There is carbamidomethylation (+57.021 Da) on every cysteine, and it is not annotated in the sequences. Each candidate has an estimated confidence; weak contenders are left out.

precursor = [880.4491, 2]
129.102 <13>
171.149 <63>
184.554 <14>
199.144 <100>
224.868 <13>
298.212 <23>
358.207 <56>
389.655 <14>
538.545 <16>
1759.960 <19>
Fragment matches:
* 358.207 = y3 +PNK
* 199.144 = b2 +VV
* 298.212 = b3 +V
* 129.102 = y1-H2O
* 171.149 = a2
Potential peptides: {"VVVASNFDEIVNDPNK": 0.60}

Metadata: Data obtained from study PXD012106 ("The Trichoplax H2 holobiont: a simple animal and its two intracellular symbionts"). Species sampled: Trichoplax sp. H2. The sample: material: whole animals. Protease: trypsin. Mass spectrometer: Q Exactive. Fragmentation method: HCD.